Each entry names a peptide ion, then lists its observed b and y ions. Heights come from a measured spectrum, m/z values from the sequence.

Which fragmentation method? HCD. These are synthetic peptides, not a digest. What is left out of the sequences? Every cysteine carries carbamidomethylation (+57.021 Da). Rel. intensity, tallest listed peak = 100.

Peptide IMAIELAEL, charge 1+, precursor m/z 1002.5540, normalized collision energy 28
<peaks>
558.296,"100" b5
316.169,"66" b3
671.380,"28" b6
429.253,"25" b4
742.417,"22" b7
245.132,"18" b2
871.459,"15" b8
574.308,"7" y5
261.145,"5" y2
332.182,"5" y3
</peaks>

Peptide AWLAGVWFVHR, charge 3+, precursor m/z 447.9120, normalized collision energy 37
<peaks>
744.394,"100" y5
558.315,"89" y4
175.119,"76" y1
258.124,"59" b2
411.246,"42" y3
900.484,"37" y7
312.178,"30" y2
971.521,"25" y8
206.127,"4" y3^2
371.208,"4" b3
372.701,"4" y5^2
</peaks>

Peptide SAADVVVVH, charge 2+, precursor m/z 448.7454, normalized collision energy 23
<peaks>
738.414,"100" y7
159.076,"71" b2
667.377,"47" y6
453.282,"43" y4
552.350,"28" y5
156.077,"23" y1
230.114,"19" b3
345.140,"18" b4
354.214,"15" y3
255.145,"12" y2
444.209,"10" b5
369.711,"7" y7^2
405.229,"4" y8^2
276.679,"3" y5^2
543.277,"3" b6
809.452,"3" y8
642.346,"1" b7
</peaks>

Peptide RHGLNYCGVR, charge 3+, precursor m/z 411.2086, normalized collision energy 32
<peaks>
331.209,"100" y3
491.239,"92" y4
578.316,"73" b5
175.119,"64" y1
351.189,"60" b3
654.303,"39" y5
464.273,"36" b4
289.662,"29" b5^2
147.587,"22" b2^2
371.193,"21" b6^2
294.167,"19" b2
768.346,"19" y6
176.098,"18" b3^2
741.379,"13" b6
232.640,"11" b4^2
274.187,"9" y2
246.123,"4" y4^2
327.655,"3" y5^2
</peaks>

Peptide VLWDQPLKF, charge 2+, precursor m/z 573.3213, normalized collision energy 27
<peaks>
933.483,"100" y7
213.160,"30" b2
747.404,"20" y6
504.318,"19" y4
1046.567,"14" y8
294.181,"13" y2
467.245,"10" y7^2
523.787,"7" y8^2
632.377,"7" y5
166.086,"6" y1
642.325,"6" b5
852.461,"6" b7
399.239,"2" b3
514.266,"2" b4
739.377,"2" b6
</peaks>

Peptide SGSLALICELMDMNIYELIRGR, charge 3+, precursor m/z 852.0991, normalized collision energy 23
<peaks>
1013.500,"100" y16^2
956.958,"97" y15^2
1070.042,"66" y17^2
1105.560,"46" y18^2
416.214,"32" b5
529.298,"28" b6
876.942,"18" y14^2
642.382,"15" b7
812.421,"12" y13^2
232.093,"11" b3
755.879,"11" y12^2
690.359,"9" y11^2
345.177,"8" b4
632.845,"8" y10^2
175.119,"3" y1
802.413,"3" b8
1162.102,"3" y19^2
567.325,"2" y9^2
1044.539,"2" b10
1205.618,"2" y20^2
145.061,"1" b2
931.455,"1" b9
1264.683,"1" y10
</peaks>

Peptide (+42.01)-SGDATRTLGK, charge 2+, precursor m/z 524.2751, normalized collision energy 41
<peaks>
204.134,"100" y2
746.452,"94" y7
675.415,"79" y6
918.500,"59" y9
147.113,"48" y1
302.098,"45" b3
373.730,"38" y7^2
861.479,"36" y8
459.754,"34" y9^2
731.332,"34" b7
574.367,"25" y5
630.284,"24" b6
901.437,"24" b9
431.243,"17" y8^2
844.416,"17" b8
317.218,"14" y3
373.135,"12" b4
418.266,"11" y4
187.071,"6" b2
</peaks>

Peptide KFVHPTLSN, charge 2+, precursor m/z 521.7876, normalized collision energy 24
<peaks>
512.298,"100" b4
531.277,"93" y5
455.761,"42" b8^2
220.093,"39" y2
823.482,"30" b7
133.061,"29" y1
910.515,"21" b8
668.336,"16" y6
914.473,"16" y8
375.239,"12" b3
412.245,"10" b7^2
333.177,"9" y3
710.398,"9" b6
767.405,"7" y7
355.703,"4" b6^2
276.171,"3" b2
434.225,"3" y4
384.206,"2" y7^2
609.351,"2" b5
</peaks>

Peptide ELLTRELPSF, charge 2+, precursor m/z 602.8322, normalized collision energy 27
<peaks>
350.171,"100" y3
855.493,"90" b7
962.531,"30" y8
166.086,"22" y1
849.446,"20" y7
243.134,"18" b2
1039.578,"11" b9
253.118,"9" y2
742.409,"9" b6
476.777,"5" b8^2
613.367,"5" b5
748.399,"5" y6
463.255,"3" y4
356.218,"2" b3
428.250,"2" b7^2
481.769,"2" y8^2
520.293,"2" b9^2
</peaks>

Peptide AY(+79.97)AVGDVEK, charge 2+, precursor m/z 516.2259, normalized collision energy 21
<peaks>
547.272,"100" y5
717.378,"88" y7
315.074,"70" b2
386.111,"57" b3
485.180,"44" b4
646.341,"38" y6
960.407,"19" y8
375.224,"14" y3
147.113,"13" y1
657.228,"12" b6
885.339,"9" b8
276.155,"8" y2
756.296,"6" b7
490.251,"5" y4
480.707,"3" y8^2
542.201,"3" b5
</peaks>

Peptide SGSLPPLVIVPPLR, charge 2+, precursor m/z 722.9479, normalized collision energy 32
<peaks>
550.863,"100" y10^2
1100.719,"22" y10
482.309,"16" y4
1003.666,"12" y9
232.093,"11" b3
694.461,"10" y6
581.377,"7" y5
793.529,"6" y7
502.337,"5" y9^2
175.119,"2" y1
906.614,"2" y8
345.177,"1" b4
442.230,"1" b5
751.435,"1" b8
</peaks>

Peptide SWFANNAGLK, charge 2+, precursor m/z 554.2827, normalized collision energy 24
<peaks>
834.447,"100" y8
274.119,"70" b2
687.378,"34" y7
616.341,"12" y6
417.727,"9" y8^2
421.187,"8" b3
510.767,"4" y9^2
502.298,"3" y5
147.113,"2" y1
317.218,"2" y3
388.255,"2" y4
492.224,"2" b4
</peaks>

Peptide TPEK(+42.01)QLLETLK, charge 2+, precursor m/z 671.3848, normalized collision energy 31
<peaks>
620.861,"100" y10^2
844.514,"23" y7
1014.619,"23" y8
1143.662,"22" y9
716.455,"18" y6
603.371,"17" y5
361.245,"16" y3
147.113,"15" y1
490.287,"15" y4
199.108,"14" b2
260.197,"10" y2
498.256,"9" b4
739.398,"9" b6
626.314,"8" b5
981.525,"8" b8
852.483,"7" b7
328.150,"6" b3
507.813,"3" y8^2
572.335,"3" y9^2
1082.573,"3" b9
1240.715,"3" y10
426.745,"2" b7^2
491.266,"2" b8^2
541.790,"1" b9^2
</peaks>